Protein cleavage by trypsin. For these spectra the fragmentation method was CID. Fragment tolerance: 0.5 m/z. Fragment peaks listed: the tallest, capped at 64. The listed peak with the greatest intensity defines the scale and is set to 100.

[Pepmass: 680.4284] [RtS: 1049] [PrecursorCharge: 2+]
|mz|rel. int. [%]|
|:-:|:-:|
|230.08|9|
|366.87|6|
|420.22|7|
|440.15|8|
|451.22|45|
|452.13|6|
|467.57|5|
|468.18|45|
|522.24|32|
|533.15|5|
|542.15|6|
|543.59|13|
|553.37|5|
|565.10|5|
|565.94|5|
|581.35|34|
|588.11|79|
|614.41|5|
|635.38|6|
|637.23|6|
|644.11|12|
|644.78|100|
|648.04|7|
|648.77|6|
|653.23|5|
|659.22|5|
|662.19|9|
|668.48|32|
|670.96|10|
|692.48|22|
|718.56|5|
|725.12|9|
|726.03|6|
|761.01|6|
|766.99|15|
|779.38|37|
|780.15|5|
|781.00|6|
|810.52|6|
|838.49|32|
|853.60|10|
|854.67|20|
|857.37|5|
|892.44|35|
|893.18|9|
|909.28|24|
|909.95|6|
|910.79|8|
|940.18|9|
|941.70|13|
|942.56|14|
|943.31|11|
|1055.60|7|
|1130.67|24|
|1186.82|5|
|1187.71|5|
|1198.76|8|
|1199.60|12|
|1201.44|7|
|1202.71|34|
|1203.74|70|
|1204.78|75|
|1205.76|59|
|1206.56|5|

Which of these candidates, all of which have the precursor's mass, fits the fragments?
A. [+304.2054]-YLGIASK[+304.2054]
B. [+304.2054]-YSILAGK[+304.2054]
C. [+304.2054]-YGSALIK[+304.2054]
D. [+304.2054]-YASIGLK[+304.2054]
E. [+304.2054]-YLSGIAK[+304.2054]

Choice E ([+304.2054]-YLSGIAK[+304.2054]). How many b and y ions does each candidate match? 6 for A, 7 for B, 4 for C, 4 for D and 12 for E.

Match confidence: very high
Ions assigned: 451.22 -> y1, 522.24 -> y2, 635.38 -> y3, 692.48 -> y4, 779.38 -> y5, 892.44 -> y6, 468.18 -> b1, 581.35 -> b2, 668.48 -> b3, 725.12 -> b4, 838.49 -> b5, 909.28 -> b6, 440.15 -> a1, 553.37 -> a2, 452.13 -> y1 13C